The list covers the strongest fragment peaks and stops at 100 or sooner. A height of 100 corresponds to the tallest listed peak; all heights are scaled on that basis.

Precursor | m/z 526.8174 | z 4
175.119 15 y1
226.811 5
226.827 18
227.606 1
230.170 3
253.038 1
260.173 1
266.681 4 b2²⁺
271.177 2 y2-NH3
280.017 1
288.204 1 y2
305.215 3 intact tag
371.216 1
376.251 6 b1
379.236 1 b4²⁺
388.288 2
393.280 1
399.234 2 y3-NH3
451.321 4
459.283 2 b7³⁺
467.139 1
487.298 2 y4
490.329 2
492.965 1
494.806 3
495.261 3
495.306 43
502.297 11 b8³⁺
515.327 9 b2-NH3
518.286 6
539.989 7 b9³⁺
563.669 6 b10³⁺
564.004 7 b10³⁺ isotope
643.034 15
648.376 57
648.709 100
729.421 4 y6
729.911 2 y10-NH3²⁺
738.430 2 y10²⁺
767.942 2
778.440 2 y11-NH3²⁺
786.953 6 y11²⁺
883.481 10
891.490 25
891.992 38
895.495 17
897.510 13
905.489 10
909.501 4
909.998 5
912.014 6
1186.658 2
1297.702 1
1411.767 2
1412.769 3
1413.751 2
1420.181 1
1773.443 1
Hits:
1. (+304.21)-ARPQGEK(+304.21)ELAQLR	99%
PTMs: a TMTpro tag on the N-terminus and a TMTpro tag on K7 | Formula: C79[13C]14H160N24[15N]4O26 | Calculated mass: 2103.2410 Da | Bonds covered: 10 of 12 | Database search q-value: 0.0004 | Precursor neutral mass: 2103.240 Da | Order not shown by the fragments: G5-K7

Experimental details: The digest was prepared with trypsin. The instrument was Orbitrap Fusion Lumos.